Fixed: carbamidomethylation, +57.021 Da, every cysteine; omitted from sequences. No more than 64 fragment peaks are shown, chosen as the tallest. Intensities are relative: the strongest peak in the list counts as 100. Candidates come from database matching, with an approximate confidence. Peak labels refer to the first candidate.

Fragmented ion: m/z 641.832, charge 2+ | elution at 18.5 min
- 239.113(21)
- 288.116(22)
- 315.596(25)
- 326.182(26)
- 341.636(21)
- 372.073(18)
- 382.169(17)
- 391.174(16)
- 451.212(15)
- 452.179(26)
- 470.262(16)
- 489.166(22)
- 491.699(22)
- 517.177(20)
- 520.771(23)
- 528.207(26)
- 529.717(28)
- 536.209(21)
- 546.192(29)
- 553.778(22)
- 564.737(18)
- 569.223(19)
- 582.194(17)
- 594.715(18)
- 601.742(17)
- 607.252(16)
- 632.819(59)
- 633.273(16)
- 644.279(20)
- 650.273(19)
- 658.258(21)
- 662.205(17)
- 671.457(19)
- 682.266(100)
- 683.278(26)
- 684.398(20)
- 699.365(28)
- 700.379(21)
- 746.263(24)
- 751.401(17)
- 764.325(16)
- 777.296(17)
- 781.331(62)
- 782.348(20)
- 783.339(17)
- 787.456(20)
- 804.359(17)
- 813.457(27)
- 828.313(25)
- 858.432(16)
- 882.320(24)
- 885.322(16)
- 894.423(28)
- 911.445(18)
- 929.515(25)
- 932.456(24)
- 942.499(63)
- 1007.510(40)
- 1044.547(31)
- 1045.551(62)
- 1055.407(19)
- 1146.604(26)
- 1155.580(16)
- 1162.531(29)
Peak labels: 239.113: b(2)+, 288.116: TDA internal, 341.636: b(7)++, 382.169: b(8)-H2O++, 391.174: b(8)++, 632.819: p-H2O++, 682.266: b(7)+, 781.331: b(8)+, 787.456: y(7)+, 894.423: b(9)+, 929.515: y(9)+, 1007.510: b(10)+, 1044.547: y(10)+
Sequence: HTDAAADVLLEK
Match confidence: almost certain, 99%
Chemical formula: C55H91N15O20
Share of listed intensity explained: 29%
Cleavages seen: 7 of 11
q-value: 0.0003

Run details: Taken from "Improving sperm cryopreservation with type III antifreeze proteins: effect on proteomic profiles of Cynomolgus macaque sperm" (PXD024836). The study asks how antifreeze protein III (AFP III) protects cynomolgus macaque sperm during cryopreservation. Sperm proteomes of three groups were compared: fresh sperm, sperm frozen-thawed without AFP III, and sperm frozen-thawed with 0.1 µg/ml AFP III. Conditions of this sample: organism: Macaca fascicularis; material: sperm. The proteins underwent trypsin digestion. Spectrometer: timsTOF Pro.